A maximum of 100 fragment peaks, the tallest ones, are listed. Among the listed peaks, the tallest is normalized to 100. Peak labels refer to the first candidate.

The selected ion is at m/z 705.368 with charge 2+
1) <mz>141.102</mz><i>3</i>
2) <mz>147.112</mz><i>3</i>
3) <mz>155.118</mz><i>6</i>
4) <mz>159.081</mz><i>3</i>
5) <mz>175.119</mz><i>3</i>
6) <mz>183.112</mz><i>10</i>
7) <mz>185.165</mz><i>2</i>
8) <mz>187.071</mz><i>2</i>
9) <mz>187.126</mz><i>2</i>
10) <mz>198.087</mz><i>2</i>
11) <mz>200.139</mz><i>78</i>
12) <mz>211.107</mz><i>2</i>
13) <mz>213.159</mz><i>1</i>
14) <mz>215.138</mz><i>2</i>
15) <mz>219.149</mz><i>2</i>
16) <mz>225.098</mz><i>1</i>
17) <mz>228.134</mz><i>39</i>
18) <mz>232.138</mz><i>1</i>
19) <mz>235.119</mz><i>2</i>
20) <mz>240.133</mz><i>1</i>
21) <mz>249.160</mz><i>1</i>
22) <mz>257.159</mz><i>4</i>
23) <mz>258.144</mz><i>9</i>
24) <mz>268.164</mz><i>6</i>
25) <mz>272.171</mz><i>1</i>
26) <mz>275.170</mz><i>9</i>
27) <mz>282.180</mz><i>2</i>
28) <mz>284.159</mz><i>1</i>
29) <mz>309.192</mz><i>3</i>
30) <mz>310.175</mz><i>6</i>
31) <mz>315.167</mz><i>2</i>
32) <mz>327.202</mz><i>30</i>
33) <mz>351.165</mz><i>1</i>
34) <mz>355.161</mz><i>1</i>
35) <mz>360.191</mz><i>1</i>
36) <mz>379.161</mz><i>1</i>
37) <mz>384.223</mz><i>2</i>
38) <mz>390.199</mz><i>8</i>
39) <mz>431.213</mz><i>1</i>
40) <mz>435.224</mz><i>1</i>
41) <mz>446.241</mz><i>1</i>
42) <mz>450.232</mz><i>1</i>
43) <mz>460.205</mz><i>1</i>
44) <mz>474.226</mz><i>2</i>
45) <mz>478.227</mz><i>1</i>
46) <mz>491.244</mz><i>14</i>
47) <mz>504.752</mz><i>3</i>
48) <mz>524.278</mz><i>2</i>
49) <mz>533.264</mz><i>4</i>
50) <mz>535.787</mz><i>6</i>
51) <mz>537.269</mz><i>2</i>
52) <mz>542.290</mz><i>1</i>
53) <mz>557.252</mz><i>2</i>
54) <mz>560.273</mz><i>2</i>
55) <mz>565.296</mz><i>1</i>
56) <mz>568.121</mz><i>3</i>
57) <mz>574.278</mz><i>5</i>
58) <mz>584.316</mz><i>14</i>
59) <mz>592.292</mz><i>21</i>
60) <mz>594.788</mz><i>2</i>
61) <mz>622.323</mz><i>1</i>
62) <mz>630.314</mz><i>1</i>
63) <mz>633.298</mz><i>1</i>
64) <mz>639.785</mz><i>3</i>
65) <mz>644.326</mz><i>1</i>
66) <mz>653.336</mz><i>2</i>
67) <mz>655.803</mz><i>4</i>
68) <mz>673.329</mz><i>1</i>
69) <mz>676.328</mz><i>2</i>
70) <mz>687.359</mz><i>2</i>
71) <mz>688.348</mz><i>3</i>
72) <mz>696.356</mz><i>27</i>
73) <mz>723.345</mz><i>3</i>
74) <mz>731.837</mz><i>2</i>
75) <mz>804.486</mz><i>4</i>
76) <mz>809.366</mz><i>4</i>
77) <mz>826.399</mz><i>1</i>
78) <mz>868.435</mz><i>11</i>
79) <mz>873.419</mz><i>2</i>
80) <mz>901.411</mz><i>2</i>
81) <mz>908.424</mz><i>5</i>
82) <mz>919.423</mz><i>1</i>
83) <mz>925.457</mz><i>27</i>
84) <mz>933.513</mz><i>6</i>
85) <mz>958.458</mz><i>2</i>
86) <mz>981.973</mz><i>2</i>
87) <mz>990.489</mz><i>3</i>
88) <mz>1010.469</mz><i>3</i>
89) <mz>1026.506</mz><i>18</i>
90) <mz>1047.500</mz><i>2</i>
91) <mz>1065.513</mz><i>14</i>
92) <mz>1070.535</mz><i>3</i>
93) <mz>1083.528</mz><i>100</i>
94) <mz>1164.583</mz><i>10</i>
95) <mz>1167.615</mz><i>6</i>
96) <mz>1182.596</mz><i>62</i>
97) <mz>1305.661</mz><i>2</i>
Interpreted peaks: 1083.528 = y10; 200.139 = a2; 1182.596 = y11; 228.134 = b2; 327.202 = b3; 925.457 = y8; 696.356 = prec-H2O++; 592.292 = y5; 1026.506 = y9; 491.244 = y4; 1065.513 = y10-H2O; 868.435 = y7; 1164.583 = y11-H2O; 258.144 = y2-NH3; 275.170 = y2; 390.199 = y3; 310.175 = b3-NH3; 908.424 = y8-NH3; 574.278 = y5-H2O; 533.264 = y10-H2O++; 257.159 = y2-H2O; 147.112 = y1; 309.192 = b3-H2O; 504.752 = y9-H2O++; 688.348 = y6-NH3; 215.138 = internal-LT; 384.223 = b4; 211.107 = b2-NH3; 185.165 = internal-LV-CO; 315.167 = internal-VGTG; 524.278 = b6-H2O; 213.159 = internal-LV; 431.213 = internal-LTTD; 379.161 = internal-GTGY; 542.290 = b6; 435.224 = internal-TGYL
ID: NLVGTGYLTTDQK
ID confidence: 0.99
PTMs: none; Molecular formula: C61H100N16O22; Theoretical neutral mass: 1408.7198 Da; Explained intensity: 77%; Residues the ladder does not order: N1-L2, Y7-L8

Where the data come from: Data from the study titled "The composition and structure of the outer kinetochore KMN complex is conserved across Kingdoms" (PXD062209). The biological source of the sample is Arabidopsis thaliana. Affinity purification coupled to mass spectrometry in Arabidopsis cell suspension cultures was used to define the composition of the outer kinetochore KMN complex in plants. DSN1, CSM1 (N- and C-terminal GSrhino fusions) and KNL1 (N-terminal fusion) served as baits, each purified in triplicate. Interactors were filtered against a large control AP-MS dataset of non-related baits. The sample: material: cell suspension culture; extract: GSrhino affinity purification, on-bead digest. Proteins were cut into peptides with trypsin. MS used: Q Exactive.